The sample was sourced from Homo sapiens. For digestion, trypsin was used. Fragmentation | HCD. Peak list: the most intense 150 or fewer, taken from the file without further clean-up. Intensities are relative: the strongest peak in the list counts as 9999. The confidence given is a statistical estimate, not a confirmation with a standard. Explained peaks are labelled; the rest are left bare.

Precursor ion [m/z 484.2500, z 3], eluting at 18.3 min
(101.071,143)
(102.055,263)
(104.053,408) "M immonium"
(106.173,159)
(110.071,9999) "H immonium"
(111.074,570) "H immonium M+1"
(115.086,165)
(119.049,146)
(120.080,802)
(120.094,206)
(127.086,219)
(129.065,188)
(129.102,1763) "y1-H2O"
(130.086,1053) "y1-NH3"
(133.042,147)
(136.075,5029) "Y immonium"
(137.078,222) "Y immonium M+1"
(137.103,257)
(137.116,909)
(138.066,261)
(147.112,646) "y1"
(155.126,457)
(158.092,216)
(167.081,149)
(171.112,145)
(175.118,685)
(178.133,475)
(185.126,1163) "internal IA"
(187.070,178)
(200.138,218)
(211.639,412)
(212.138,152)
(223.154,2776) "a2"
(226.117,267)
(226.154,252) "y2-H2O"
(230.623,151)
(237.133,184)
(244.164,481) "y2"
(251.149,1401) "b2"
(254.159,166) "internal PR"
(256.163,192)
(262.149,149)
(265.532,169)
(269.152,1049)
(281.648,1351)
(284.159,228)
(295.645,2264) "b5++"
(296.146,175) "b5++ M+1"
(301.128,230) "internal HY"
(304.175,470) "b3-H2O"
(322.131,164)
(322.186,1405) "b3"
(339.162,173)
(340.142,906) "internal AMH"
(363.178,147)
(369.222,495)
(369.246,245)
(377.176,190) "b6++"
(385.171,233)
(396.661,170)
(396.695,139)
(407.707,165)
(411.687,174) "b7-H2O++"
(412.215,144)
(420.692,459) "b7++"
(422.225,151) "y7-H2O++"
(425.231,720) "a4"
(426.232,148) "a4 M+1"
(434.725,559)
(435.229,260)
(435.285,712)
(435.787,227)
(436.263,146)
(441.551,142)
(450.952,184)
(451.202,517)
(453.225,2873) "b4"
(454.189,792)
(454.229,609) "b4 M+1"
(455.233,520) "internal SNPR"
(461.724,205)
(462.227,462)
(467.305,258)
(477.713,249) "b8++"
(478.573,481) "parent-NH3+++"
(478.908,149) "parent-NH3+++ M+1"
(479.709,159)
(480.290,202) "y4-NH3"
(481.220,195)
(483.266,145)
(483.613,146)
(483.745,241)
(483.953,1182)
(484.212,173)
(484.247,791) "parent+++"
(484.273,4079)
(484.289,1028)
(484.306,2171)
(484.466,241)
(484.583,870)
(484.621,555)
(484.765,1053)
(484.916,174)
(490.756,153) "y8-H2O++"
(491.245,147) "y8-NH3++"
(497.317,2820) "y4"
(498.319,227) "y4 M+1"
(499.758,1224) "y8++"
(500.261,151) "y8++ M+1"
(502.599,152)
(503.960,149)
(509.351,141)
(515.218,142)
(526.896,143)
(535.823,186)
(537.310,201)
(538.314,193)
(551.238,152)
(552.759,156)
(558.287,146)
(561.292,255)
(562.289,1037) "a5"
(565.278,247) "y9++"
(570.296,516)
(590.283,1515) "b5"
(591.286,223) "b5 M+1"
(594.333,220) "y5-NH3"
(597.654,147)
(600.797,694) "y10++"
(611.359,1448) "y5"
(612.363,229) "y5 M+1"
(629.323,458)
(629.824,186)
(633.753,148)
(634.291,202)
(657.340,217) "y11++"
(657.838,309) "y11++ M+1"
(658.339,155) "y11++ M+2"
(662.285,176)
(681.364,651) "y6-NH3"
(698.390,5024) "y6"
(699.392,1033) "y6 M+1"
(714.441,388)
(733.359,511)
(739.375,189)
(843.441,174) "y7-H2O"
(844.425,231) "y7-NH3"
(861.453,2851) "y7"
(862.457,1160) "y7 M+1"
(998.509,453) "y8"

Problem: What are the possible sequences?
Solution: HIAMHYSNPRPK
Reliability: almost certain
Could also be: none

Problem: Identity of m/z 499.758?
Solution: The peak at m/z 499.758 is assigned to y8++, which represents the last 8 residues (HYSNPRPK), charge 2+.